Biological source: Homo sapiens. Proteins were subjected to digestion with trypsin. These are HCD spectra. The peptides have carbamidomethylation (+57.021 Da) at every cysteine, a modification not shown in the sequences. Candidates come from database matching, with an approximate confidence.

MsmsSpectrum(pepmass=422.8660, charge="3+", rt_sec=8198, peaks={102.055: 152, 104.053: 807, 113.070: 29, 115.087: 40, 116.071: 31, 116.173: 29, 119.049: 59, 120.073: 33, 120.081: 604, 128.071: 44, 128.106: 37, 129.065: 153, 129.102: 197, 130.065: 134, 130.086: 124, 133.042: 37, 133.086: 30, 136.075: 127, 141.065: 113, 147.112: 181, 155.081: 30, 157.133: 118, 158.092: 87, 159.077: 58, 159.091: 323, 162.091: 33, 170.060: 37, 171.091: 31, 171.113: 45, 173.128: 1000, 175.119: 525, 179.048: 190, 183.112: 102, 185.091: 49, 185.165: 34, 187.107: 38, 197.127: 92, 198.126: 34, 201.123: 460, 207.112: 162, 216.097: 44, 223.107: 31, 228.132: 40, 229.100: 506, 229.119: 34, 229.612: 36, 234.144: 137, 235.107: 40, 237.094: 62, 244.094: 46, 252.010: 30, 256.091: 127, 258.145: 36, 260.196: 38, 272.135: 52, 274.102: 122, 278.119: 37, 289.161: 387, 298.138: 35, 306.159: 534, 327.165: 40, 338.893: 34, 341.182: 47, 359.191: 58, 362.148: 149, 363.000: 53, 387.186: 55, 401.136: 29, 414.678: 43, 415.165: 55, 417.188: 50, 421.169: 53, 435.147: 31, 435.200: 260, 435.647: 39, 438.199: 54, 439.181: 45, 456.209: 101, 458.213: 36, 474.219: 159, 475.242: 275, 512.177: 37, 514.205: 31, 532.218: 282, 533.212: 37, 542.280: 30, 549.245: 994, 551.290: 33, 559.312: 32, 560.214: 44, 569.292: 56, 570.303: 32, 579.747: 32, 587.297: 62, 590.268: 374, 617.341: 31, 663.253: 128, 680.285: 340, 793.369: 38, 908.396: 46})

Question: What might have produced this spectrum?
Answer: SLGTDLMNEMR (confidence 99%)

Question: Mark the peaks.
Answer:
ion	m/z
imm E	102.055
imm M	104.053
internal GT-H2O	141.065
y1-NH3	158.092
internal GT	159.077
internal LG	171.113
a2	173.128
y1	175.119
b2-H2O	183.112
b2	201.123
internal NE-CO	216.097
internal DL	229.119
internal NE	244.094
internal GTD-H2O	256.091
b3	258.145
internal GTD	274.102
y2	306.159
b4-H2O	341.182
b4	359.191
internal LGTD	387.186
p-NH3(3+)	417.188
y3	435.200
b5-H2O	456.209
b5	474.219
y4-NH3	532.218
y4	549.245
b6-H2O	569.292
y5-NH3	663.253
y5	680.285
y6	793.369
y7	908.396

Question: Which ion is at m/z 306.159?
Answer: The signal at m/z 306.159 corresponds to y2, namely the last 2 residues (MR), charge 1+.

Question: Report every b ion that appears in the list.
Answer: b2, b3, b4 and b5.

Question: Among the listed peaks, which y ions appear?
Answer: y1, y2, y3, y4, y5, y6 and y7.